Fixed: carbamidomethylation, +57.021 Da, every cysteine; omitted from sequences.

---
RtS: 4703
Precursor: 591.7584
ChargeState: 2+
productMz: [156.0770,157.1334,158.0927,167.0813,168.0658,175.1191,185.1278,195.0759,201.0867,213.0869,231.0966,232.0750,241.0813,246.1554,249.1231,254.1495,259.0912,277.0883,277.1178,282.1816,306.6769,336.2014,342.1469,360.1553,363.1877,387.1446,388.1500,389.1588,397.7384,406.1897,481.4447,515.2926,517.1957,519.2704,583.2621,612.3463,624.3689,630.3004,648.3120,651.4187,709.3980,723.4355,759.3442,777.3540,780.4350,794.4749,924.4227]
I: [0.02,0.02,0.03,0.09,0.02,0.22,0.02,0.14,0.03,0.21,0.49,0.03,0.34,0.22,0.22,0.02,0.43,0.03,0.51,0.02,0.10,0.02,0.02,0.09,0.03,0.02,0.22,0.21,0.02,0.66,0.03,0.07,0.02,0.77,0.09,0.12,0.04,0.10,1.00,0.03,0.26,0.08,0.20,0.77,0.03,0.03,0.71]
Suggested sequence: EEFEEICAR (prob. 0.99)
Chemical formula: C49H75N13O19S | Matched intensity: 81% | Bonds covered: 7 of 8 | From protein: Carbamoyl phosphate synthase large chain (carB, P38100) | Residues: 186-194 | Observed mass: 1181.502 Da | Order not shown by the fragments: none
Peak annotations: 158.0927 y1-NH3, 175.1191 y1, 231.0966 a2, 232.0750 int(CA), 241.0813 b2-H2O, 246.1554 y2, 249.1231 int(EF-CO), 259.0912 b2, 277.1178 int(EF), 388.1500 b3-H2O, 389.1588 y3-NH3, 406.1897 y3, 517.1957 b4-H2O, 519.2704 y4, 630.3004 y5-H2O, 648.3120 y5, 759.3442 y6-H2O, 777.3540 y6, 924.4227 y7

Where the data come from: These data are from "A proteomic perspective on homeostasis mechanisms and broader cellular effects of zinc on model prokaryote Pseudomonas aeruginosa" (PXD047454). organism=Pseudomonas aeruginosa PAO1. The sample: material: cells; medium: M9 minimal medium; time: 16 h (mid-log phase). The protease here was trypsin. These spectra were measured on Q Exactive.